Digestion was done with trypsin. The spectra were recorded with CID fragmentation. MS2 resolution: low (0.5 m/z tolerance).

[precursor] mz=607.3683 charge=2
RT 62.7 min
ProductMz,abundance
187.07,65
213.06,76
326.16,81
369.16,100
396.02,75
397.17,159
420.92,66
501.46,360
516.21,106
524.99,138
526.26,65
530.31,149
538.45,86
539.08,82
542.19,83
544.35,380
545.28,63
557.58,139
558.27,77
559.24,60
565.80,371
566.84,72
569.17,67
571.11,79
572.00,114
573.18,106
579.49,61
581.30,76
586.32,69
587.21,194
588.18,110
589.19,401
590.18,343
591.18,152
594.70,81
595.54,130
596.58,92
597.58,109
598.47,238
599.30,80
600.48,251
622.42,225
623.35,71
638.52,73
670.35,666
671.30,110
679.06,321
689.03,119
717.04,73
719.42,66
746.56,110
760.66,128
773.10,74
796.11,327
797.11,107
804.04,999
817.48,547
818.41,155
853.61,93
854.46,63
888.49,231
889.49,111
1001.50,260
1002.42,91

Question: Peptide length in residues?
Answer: 11 amino acid residues.

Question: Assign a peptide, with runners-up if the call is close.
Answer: VLLAFPNIQAK 99%

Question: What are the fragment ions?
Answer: y6 at 670.35 | y7 at 817.48 | y8 at 888.49 | y9 at 1001.50 | y9 2+ at 501.46 | b2 at 213.06 | b3 at 326.16 | b4 at 397.17 | b5 at 544.35 | b5-H2O at 526.26 | prec-H2O 2+ at 598.47 | b5 isotope at 545.28 | y6 isotope at 671.30 | y7 isotope at 818.41 | y8 isotope at 889.49 | y9 isotope at 1002.42

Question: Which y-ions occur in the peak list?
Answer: y6, y7, y8 and y9.